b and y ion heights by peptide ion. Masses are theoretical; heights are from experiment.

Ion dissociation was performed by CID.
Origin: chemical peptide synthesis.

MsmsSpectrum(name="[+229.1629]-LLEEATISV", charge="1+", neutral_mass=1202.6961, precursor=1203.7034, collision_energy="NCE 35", peakList=[(343.254,48,"b1"),(456.338,143,"b2"),(585.381,286,"b3"),(714.424,476,"b4"),(785.461,524,"b5"),(886.508,1000,"b6"),(999.592,571,"b7"),(1086.624,238,"b8")])

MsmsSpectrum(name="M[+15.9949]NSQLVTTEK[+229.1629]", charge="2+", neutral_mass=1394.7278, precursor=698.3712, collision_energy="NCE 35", peakList=[(262.086,60,"b2"),(349.118,50,"b3"),(376.276,330,"y1"),(460.287,20,"y6²⁺"),(477.176,100,"b4"),(505.318,280,"y2"),(524.316,30,"y7²⁺"),(567.832,30,"y8²⁺"),(590.260,270,"b5"),(606.366,310,"y3"),(624.854,20,"y9²⁺"),(689.329,790,"b6"),(707.414,1000,"y4"),(790.376,80,"b7"),(806.482,480,"y5"),(891.424,100,"b8"),(919.566,210,"y6"),(1020.467,80,"b9"),(1047.625,110,"y7"),(1134.657,80,"y8")])

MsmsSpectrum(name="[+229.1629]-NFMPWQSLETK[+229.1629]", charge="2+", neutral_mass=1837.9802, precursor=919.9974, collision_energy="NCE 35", peakList=[(344.213,160,"b1"),(376.276,80,"y1"),(477.323,200,"y2"),(491.282,410,"b2"),(606.366,140,"y3"),(609.340,10,"y8²⁺"),(622.322,560,"b3"),(674.860,20,"y9²⁺"),(719.375,100,"b4"),(806.482,240,"y5"),(905.454,50,"b5"),(934.541,50,"y6"),(1033.513,130,"b6"),(1120.620,100,"y7"),(1217.673,1000,"y8"),(1233.629,50,"b8"),(1348.713,140,"y9"),(1362.671,80,"b9"),(1463.719,50,"b10"),(1495.782,90,"y10")])

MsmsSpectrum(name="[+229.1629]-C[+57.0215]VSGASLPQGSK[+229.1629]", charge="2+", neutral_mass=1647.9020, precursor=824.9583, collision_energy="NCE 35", peakList=[(376.276,110,"y1"),(390.201,160,"b1"),(463.308,40,"y2"),(473.282,30,"y7²⁺"),(489.269,110,"b2"),(520.329,130,"y3"),(576.301,100,"b3"),(630.361,10,"y11²⁺"),(633.323,90,"b4"),(648.388,30,"y4"),(704.360,190,"b5"),(745.441,1000,"y5"),(791.392,340,"b6"),(858.525,110,"y6"),(904.476,330,"b7"),(945.557,160,"y7"),(1016.594,40,"y8"),(1073.615,110,"y9"),(1129.587,50,"b9"),(1160.647,230,"y10"),(1186.609,20,"b10"),(1259.716,100,"y11"),(1273.641,70,"b11")])

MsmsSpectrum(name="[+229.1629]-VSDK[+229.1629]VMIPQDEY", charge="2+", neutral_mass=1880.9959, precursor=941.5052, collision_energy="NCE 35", peakList=[(329.239,20,"b1"),(531.298,190,"b3"),(559.836,260,"b6²⁺"),(616.378,400,"b7²⁺"),(651.262,540,"y5"),(664.904,20,"b8²⁺"),(728.934,100,"b9²⁺"),(764.346,70,"y6"),(786.447,750,"b10²⁺"),(850.968,320,"b11²⁺"),(888.555,40,"b4"),(987.624,90,"b5"),(1118.664,290,"b6"),(1231.748,1000,"b7"),(1351.713,160,"y9"),(1553.772,30,"y11")])

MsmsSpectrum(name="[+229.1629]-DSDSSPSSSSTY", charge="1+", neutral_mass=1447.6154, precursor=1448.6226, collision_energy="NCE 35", peakList=[(432.229,50,"b2"),(547.256,1000,"b3"),(634.288,270,"b4"),(721.320,840,"b5"),(728.310,160,"y7"),(815.342,30,"y8"),(818.373,50,"b6"),(902.374,20,"y9"),(905.405,280,"b7"),(992.437,300,"b8"),(1017.401,10,"y10"),(1079.469,370,"b9"),(1104.433,80,"y11"),(1166.501,380,"b10"),(1267.549,490,"b11")])

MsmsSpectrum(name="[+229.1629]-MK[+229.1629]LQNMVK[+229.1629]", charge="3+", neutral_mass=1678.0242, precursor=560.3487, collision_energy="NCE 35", peakList=[(359.738,364,"b2²⁺"),(360.717,91,"y4²⁺"),(361.211,136,"b1"),(376.276,545,"y1"),(416.280,273,"b3²⁺"),(424.747,45,"y5²⁺"),(475.344,500,"y2"),(480.309,1000,"b4²⁺"),(537.331,545,"b5²⁺"),(602.851,455,"b6²⁺"),(606.385,273,"y3"),(652.385,591,"b7²⁺"),(659.918,818,"y7²⁺"),(718.469,91,"b2"),(720.428,409,"y4"),(831.553,136,"b3"),(848.486,136,"y5"),(961.570,91,"y6")])